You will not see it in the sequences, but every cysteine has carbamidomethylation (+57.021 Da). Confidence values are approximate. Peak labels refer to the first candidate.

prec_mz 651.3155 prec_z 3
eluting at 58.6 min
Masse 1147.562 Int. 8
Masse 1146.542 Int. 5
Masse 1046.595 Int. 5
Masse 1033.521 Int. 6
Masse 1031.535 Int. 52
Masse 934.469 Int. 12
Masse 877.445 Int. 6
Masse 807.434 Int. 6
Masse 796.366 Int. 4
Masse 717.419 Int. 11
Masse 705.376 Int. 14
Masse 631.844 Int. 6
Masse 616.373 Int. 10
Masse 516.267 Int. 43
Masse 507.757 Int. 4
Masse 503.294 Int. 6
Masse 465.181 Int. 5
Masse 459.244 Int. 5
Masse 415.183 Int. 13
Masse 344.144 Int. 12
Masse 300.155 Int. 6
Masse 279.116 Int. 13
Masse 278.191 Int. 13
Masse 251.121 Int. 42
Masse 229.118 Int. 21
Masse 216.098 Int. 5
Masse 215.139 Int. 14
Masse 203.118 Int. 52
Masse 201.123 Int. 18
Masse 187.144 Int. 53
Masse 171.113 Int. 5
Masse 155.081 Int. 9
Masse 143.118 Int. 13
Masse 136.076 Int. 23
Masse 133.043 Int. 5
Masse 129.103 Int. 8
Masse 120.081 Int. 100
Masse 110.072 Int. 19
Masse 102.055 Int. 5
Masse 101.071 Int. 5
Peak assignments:
1031.54,y9
279.12,b2 +FM
465.18,b4 +AD
459.24,y8-NH3++
251.12,a2
300.16,int ADI
344.14,int DID
415.18,int ADID
120.08,imm(F)
133.04,imm(C(cam))
ID: FMADIDLDPGCTLN[+0.9840]KKI
Conf.: 0.40
Competing matches: FMADIDLDPGCTLNKKI at M+1, probability 0.15

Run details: Origin (species): Homo sapiens. Experimental condition: extract: diGly (K-epsilon-GG) ubiquitin remnant enrichment; method: triplex SILAC (light/medium/heavy), basic reversed-phase fractionation, Q Exactive; silac mix: light DMSO, medium lenalidomide 1 uM, heavy lenalidomide 10 uM; fraction: 2. Fragmentation type: HCD.